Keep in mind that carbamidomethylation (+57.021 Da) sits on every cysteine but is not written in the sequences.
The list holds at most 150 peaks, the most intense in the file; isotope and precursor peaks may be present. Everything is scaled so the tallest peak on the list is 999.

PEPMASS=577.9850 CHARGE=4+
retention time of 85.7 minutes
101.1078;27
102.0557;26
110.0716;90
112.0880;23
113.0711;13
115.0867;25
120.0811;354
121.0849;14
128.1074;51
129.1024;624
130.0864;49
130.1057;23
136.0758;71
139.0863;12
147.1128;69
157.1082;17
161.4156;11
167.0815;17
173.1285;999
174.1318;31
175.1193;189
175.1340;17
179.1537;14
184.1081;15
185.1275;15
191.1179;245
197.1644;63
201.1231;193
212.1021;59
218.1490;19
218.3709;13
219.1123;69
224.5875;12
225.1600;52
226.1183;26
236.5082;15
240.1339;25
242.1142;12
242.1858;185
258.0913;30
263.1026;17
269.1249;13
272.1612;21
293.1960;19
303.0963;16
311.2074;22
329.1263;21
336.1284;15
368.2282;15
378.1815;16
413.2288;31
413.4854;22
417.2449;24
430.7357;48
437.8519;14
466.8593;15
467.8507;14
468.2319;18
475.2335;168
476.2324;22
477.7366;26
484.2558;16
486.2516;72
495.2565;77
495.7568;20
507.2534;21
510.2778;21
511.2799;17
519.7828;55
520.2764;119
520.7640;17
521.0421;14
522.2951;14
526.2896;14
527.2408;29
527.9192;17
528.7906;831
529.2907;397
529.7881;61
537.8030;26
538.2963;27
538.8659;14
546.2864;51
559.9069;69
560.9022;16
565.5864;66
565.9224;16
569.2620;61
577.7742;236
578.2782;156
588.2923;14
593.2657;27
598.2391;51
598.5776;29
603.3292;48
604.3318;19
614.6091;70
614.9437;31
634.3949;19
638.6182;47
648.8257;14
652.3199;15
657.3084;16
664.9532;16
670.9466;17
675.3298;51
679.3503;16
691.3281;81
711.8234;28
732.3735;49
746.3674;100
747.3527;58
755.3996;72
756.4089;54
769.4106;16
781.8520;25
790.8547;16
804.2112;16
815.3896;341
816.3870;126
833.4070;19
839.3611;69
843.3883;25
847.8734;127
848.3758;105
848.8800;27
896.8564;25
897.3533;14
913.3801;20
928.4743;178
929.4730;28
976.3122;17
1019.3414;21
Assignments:
147.1128 → y1 +K
218.1490 → y2 +A
378.1815 → y3 +C
475.2335 → y4 +P
603.3292 → y5 +K
732.3735 → y6 +E
430.7357 → y7++ +K
495.2565 → y8++ +E
588.2923 → y10++ +AD
201.1231 → b2 +SL
272.1612 → b3 +A
129.1024 → y1-H2O
130.0864 → y1-NH3
486.2516 → y8-H2O++
691.3281 → y12-H3PO4++
839.3611 → y14-H3PO4++
896.8564 → y15-H3PO4++
173.1285 → a2
329.1263 → internal PCA
101.1078 → immonium K
102.0557 → immonium E
110.0716 → immonium H
120.0811 → immonium F
121.0849 → immonium F 13C
130.1057 → y1-H2O 13C
174.1318 → a2 13C
476.2324 → y4 13C
495.7568 → y8++ 13C
604.3318 → y5 13C
897.3533 → y15-H3PO4++ 13C
Ranked matches:
1. SLAFDS(ph)EHS(ph)ADEKEKPCAK	very strong
Modified residues: phosphorylation on S6 and phosphorylation on S9
Molecular formula: C90H143N25O40P2S
Error: -0.5 ppm
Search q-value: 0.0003
Neutral mass: 2307.911 Da
Order taken from the database: S1-L2, F4-S9, A10-D11

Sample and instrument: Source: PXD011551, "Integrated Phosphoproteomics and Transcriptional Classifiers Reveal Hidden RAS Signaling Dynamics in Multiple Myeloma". Species of origin: Homo sapiens. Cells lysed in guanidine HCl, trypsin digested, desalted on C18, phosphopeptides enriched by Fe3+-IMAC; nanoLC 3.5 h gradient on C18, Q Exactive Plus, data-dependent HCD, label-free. Protein cleavage by trypsin. Measured on Q Exactive Plus (HCD).